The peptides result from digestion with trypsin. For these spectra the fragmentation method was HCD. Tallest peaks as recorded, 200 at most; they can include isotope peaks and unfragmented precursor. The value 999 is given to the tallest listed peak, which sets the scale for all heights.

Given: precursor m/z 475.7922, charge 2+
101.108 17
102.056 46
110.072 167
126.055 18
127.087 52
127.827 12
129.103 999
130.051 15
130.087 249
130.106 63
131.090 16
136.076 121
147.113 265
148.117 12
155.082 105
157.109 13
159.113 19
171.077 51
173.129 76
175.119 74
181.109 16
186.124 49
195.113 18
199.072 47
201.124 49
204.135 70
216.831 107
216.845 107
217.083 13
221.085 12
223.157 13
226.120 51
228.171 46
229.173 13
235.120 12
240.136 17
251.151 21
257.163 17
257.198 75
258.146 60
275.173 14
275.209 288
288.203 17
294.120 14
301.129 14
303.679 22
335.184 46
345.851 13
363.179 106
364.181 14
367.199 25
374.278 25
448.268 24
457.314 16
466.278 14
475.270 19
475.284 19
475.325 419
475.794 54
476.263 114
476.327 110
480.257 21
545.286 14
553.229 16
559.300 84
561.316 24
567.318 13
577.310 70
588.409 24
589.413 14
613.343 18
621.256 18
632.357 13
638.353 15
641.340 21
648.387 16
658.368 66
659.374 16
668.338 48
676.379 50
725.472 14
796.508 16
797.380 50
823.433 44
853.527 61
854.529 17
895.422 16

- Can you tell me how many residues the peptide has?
  9 amino acid residues.

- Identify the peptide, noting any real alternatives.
  PGAHLTVKK, 99%

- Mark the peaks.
  immonium K 101.108 | immonium H 110.072 | a2+ 127.087 | y1-H2O+ 129.103 | y1-NH3+ 130.087 | y1-H2O+ 13C 130.106 | y1-NH3+ 13C 131.090 | y1+ 147.113 | y1+ 13C 148.117 | b2+ 155.082 | b3+ 226.120 | y2-H2O+ 257.198 | y2+ 275.209 | a4+ 335.184 | b4+ 363.179 | b4+ 13C 364.181 | y3+ 374.278 | y4-H2O+ 457.314 | precursor++ 475.794 | b6-H2O+ 559.300 | b6+ 577.310 | y5+ 588.409 | y5+ 13C 589.413 | a7+ 648.387 | b7-H2O+ 658.368 | b7-H2O+ 13C 659.374 | b7+ 676.379 | y6+ 725.472 | y7+ 796.508 | y8+ 853.527 | y8+ 13C 854.529